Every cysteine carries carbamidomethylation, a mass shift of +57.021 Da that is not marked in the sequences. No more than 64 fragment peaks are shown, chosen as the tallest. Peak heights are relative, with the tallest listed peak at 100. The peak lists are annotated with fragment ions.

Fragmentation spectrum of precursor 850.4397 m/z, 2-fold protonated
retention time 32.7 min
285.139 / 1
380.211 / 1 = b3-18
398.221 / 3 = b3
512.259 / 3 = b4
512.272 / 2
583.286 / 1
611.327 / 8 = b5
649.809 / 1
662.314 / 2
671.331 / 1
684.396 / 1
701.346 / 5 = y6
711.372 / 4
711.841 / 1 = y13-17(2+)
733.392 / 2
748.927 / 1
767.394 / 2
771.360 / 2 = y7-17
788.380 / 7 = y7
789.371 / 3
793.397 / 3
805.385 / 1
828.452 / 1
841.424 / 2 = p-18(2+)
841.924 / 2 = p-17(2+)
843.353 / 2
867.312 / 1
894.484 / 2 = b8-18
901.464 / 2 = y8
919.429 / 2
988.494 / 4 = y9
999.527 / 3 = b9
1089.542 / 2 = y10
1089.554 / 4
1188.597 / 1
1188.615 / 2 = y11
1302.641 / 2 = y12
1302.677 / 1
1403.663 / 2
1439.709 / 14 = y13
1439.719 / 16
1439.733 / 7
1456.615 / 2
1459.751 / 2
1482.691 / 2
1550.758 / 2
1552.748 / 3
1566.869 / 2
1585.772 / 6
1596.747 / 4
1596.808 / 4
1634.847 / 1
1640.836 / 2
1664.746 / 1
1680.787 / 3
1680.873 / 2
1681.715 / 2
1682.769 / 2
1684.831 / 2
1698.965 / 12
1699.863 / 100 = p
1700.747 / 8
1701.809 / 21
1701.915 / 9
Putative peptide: LFHNVTSISPNDVEK (prob. 99%)
Modified residues: none | Calculated monoisotopic mass: 1698.8577 Da | Error: +4.2 ppm | Protein: TonB-dependent receptor (D1632_07240, A0A3M7L9J1) | Protein's organism: Chryseobacterium nematophagum

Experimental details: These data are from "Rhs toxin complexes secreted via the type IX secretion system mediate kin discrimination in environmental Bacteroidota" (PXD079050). In terms of species, the sample is from Chryseobacterium nematophagum. Experimental condition: material: culture supernatant (secreted proteins); time: overnight culture; extract: TCA precipitation. Protein cleavage by trypsin. The mass spectrometer used for acquisition was timsTOF HT.